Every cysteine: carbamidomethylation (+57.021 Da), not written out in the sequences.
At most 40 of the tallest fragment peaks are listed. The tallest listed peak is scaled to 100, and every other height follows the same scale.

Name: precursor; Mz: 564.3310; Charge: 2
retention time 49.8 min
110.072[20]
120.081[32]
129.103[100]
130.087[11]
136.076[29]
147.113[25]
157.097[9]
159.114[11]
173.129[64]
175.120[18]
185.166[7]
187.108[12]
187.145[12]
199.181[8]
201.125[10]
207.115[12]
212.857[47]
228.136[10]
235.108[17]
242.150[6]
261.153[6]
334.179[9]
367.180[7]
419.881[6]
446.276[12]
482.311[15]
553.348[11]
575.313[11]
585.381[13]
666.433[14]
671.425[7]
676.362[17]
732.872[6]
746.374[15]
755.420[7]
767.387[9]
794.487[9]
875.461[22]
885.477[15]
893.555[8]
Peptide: AYVQLAPLPR [0.99]
Calculated monoisotopic mass: 1126.6499 Da
Intensity explained: 21%
Cleavages seen: 6 of 9
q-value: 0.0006
From protein: pancreatic elastase (cela1.5, Q6DHC9)
Protein's organism: Danio rerio
Termini: one end was not made by the enzyme
Stretches of unproven order: A1-Y2, P7-P9
Fragment ions: imm(Y) 136.076 | y(1) 175.120 | a(2) 207.115 | b(2) 235.108 | b(3) 334.179 | y(4) 482.311 | y(5) 553.348 | y(6) 666.433 | y(7) 794.487 | y(8) 893.555

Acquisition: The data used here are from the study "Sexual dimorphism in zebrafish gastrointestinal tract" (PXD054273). The sample originates from Danio rerio. enzyme=trypsin. Instrument and fragmentation method: Q Exactive HF, HCD.